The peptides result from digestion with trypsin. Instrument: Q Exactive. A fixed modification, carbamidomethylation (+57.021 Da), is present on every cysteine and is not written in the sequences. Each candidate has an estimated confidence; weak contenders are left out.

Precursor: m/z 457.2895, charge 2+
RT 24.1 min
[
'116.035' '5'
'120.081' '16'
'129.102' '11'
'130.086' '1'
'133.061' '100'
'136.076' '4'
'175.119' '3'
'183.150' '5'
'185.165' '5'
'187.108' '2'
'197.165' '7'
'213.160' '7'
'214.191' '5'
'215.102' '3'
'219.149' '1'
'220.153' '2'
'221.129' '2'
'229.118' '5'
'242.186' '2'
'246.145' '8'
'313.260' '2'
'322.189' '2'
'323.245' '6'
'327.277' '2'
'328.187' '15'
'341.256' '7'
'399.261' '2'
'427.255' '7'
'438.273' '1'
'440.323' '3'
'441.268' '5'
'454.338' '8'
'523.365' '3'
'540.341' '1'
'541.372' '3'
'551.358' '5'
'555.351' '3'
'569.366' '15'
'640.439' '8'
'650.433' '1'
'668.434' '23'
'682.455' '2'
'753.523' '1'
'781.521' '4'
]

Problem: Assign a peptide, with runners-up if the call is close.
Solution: KLVLDVIN [0.99]

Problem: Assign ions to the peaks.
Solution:
y1-NH3 116.035
y1 133.061
internal LV-CO 185.165
internal DV-CO 187.108
internal LV 213.160
a2 214.191
internal DV 215.102
y2-NH3 229.118
b2 242.186
y2 246.145
a3 313.260
b3-H2O 323.245
y3-NH3 328.187
b3 341.256
internal VLDV 427.255
internal LVLD 441.268
b4 454.338
a5 541.372
b5-H2O 551.358
b5 569.366
a6 640.439
b6 668.434
a7 753.523
b7 781.521

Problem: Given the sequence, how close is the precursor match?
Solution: The calculated m/z comes out at 457.2895, for an error of 0.0 ppm.

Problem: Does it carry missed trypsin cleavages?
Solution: Total missed: 1 (after K1).

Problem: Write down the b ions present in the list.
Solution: b2, b3, b4, b5, b6 and b7.

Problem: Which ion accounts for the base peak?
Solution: That peak, m/z 133.061, is y1: the last residue (N), charge 1+.